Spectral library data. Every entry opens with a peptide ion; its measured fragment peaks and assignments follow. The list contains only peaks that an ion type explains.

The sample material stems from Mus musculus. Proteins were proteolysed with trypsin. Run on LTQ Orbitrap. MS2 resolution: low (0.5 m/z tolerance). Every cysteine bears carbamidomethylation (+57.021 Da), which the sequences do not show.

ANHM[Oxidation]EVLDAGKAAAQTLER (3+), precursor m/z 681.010
1) 305.22 (5) b3-H2O
2) 494.56 (6) y9²⁺
3) 518.36 (7) y4
4) 558.73 (92) y11²⁺
5) 592.06 (4) b11²⁺
6) 616.04 (5) y12²⁺
7) 619.74 (100) y17³⁺
8) 646.54 (13) y5
9) 663.10 (8) b13²⁺
10) 663.71 (14) y13-H2O²⁺
11) 717.49 (22) y6
12) 718.51 (7) y6 isotope
13) 788.44 (29) y7
14) 789.55 (12) y7 isotope
15) 794.42 (4) b7-NH3
16) 811.34 (6) b7
17) 859.68 (60) y8
18) 860.63 (36) y8 isotope
19) 909.54 (13) b8-NH3
20) 926.33 (22) b8
21) 927.49 (7) b8 isotope
22) 928.40 (10) y17²⁺
23) 934.12 (6) b18²⁺
24) 1054.44 (8) b10
25) 1055.47 (4) b10 isotope
Probability correct: 0.99